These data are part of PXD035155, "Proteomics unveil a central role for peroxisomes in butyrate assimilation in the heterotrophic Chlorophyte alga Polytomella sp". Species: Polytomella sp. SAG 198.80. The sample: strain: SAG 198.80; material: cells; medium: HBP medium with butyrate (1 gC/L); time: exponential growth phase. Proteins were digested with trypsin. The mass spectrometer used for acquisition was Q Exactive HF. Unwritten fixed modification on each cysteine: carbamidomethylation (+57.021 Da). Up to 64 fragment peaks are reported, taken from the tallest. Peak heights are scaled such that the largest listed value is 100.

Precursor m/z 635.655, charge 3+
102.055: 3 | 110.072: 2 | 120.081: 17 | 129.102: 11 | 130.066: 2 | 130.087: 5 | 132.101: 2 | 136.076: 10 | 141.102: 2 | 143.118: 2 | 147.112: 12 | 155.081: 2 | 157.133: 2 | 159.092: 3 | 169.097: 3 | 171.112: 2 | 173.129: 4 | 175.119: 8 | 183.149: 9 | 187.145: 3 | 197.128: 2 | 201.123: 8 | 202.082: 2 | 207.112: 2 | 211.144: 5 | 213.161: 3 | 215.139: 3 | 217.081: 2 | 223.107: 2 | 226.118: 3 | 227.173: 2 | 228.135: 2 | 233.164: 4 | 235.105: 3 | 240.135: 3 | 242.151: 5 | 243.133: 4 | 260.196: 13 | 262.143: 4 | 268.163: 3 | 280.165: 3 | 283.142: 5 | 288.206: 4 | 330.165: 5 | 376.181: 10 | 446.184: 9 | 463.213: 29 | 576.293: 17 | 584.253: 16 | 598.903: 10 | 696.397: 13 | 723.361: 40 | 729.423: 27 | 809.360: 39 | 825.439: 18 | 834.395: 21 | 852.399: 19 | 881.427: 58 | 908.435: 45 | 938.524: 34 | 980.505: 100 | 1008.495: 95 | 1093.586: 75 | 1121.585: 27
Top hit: VIGSPLEEDLEFISNDK
Estimated probability: 99%
Elemental formula: C84H133N19O31
Theoretical neutral mass: 1903.9415 Da
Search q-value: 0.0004
Observed mass: 1903.943 Da
Order not shown by the fragments: V1-I2, G3-E7, D9-L10
Peak labels:
immonium E	102.055
immonium F	120.081
y(1)-18	129.102
y(1)-17	130.087
y(1)	147.112
b(2)	213.161
y(4)-18^2	223.107
y(2)	262.143
y(3)	376.181
y(4)-17	446.184
y(4)	463.213
y(5)	576.293
PLEED internal	584.253
b(7)	696.397
y(6)	723.361
b(8)	825.439
y(7)-18	834.395
y(7)	852.399